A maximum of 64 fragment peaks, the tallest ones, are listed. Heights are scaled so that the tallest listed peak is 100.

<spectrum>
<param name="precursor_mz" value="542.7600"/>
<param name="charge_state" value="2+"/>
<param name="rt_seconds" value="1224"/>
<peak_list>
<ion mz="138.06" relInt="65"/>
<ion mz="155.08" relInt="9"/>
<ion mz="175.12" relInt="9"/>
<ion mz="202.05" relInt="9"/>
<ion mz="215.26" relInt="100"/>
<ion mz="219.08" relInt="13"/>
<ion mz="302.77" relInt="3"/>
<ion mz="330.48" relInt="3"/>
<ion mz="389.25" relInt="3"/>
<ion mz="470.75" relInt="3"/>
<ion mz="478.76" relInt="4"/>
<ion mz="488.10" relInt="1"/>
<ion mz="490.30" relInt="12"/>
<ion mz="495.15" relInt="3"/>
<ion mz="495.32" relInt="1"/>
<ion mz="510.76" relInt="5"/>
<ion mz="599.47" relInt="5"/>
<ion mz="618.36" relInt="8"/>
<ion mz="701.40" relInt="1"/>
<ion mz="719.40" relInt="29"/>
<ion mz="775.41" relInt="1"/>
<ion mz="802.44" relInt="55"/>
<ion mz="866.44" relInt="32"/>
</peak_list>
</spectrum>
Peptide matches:
  AM[+15.9949]M[+15.9949]TQTTLR, 0.99
Modifications: oxidation on M2 and oxidation on M3
Theoretical neutral mass: 1083.5053 Da
Error: +0.2 ppm
Explained intensity: 47%
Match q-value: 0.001
Measured neutral mass: 1083.505 Da
Order not shown by the fragments: A1-M2, T7-L8
Ion assignments:
y7-CH4SO: 802.44
y7: 866.44
y6: 719.40
b2: 219.08
y4: 490.30
y1: 175.12
b2-CH4SO: 155.08
y5: 618.36
precursor-CH4SO++: 510.76
y3: 389.25

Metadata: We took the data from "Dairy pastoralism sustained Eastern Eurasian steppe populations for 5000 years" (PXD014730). Sample details: organism: Homo sapiens (ancient); material: dental calculus; extract: demineralized, SP3 protein extraction. Proteolytic enzyme: trypsin. Acquisition instrument: Q Exactive.